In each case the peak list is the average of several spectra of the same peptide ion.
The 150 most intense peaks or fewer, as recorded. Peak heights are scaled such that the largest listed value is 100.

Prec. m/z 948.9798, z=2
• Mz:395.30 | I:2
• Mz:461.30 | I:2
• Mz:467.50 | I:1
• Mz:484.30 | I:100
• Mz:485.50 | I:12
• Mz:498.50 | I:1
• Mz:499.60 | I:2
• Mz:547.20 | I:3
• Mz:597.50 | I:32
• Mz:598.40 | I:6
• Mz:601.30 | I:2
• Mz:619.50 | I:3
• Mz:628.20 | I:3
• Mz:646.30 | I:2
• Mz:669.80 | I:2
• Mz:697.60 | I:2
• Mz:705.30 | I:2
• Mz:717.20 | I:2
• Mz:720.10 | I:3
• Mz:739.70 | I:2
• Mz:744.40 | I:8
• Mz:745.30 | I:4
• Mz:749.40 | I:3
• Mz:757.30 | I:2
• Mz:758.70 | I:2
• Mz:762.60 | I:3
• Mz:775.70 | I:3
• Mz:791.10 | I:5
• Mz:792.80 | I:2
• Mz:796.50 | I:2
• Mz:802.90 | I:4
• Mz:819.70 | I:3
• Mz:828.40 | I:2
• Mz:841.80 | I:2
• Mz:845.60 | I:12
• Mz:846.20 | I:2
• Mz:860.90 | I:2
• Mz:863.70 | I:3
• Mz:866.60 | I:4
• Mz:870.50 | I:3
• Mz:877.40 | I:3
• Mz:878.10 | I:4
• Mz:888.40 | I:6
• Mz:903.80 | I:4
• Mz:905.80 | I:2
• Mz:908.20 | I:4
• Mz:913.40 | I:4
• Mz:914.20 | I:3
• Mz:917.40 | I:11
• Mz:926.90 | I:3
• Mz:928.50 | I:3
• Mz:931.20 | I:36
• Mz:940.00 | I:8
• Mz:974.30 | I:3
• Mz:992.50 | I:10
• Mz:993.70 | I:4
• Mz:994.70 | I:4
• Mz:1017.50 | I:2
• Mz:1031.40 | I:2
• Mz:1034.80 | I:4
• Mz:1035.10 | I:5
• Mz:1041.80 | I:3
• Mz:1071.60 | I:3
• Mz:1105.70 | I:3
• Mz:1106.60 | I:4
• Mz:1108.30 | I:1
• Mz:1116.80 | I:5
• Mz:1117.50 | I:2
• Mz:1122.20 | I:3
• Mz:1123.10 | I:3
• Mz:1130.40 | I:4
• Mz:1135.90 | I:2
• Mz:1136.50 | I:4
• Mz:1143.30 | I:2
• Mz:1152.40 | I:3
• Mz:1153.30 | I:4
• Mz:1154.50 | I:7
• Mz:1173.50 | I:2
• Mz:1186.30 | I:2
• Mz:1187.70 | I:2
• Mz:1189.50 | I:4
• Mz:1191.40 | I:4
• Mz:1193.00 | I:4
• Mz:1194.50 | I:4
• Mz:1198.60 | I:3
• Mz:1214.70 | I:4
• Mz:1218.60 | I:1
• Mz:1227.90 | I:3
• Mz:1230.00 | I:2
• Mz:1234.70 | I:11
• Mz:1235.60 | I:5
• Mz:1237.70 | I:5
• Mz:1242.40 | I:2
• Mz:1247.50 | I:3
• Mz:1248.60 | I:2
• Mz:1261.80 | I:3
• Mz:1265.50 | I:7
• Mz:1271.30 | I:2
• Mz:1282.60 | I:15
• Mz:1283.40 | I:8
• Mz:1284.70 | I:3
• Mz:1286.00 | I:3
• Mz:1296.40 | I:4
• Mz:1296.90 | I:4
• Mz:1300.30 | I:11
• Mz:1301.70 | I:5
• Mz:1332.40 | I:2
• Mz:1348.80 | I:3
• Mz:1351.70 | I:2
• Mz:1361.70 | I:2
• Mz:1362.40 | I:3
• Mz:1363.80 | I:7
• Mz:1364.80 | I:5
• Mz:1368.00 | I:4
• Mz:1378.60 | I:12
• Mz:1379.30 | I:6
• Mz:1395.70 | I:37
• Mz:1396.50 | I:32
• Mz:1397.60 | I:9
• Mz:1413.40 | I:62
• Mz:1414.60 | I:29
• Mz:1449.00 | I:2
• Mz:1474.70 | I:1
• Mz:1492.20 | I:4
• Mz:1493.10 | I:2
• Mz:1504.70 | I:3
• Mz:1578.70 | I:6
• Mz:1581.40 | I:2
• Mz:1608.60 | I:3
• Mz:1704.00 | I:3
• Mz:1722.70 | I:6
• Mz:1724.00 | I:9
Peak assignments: 484.30: y(4)+, 597.50: y(5)+ +I, 744.40: y(6)+ +F, 845.60: y(7)+ +T, 992.50: y(8)+ +M[Oxidation], 1105.70: y(9)+ +I, 1234.70: y(10)+ +E, 1363.80: y(11)+ +E, 1578.70: y(13)+ +SQ, 1153.30: b(10)+, 1300.30: b(11)+ +F, 1413.40: b(12)+ +I, 1722.70: b(15)+ +PVI, 646.30: b(6)-NH3+, 888.40: b(8)-NH3+, 1136.50: b(10)-NH3+, 1282.60: b(11)-H2O+, 1395.70: b(12)-H2O+, 940.00: prec-H2O++, 598.40: y(5)+ isotope, 745.30: y(6)+ isotope, 1235.60: y(10)+ isotope, 1364.80: y(11)+ isotope, 1396.50: b(12)-H2O+ isotope, 1414.60: b(12)+ isotope
Interpretation: NGFSQEEIM[Oxidation]TFIPVIR
Reliability: high
Mods: oxidation on M9
Calculated monoisotopic mass: 1895.9451 Da
Bonds covered: 10 of 15
Protein's organism: Schizosaccharomyces pombe

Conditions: Organism(s): Schizosaccharomyces pombe. Fragmentation was carried out by CID. Fragment masses are of low resolution, good to about 0.5 m/z.